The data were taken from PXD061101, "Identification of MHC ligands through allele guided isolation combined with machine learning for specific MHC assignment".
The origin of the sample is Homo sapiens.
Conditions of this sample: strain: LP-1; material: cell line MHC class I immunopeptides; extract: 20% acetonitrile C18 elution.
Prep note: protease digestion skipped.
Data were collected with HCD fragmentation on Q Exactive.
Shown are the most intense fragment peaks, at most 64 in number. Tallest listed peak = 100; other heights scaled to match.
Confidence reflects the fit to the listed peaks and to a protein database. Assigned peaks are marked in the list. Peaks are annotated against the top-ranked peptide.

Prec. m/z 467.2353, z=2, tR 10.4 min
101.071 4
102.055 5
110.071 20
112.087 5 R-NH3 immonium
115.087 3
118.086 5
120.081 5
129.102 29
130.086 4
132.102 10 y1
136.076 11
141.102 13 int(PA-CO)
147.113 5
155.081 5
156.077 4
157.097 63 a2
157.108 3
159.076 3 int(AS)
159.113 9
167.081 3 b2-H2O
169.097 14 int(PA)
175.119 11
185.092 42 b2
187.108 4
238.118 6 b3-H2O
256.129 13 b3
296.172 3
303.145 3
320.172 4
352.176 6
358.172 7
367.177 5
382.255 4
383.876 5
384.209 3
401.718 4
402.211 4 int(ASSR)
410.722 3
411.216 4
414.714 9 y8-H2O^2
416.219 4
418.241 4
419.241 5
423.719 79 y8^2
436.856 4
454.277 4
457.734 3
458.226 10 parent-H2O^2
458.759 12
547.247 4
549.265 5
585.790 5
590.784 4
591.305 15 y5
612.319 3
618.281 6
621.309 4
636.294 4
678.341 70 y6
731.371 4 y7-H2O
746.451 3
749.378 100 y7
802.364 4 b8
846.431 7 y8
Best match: SPASSRTDL (98%)
PTMs: none; Chemical formula: C37H64N12O16; Error: -0.3 ppm; Share of listed intensity explained: 65%; Cleavages seen: 5 of 8; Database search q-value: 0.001; Organism: Homo sapiens; Stretches of unproven order: S5-D8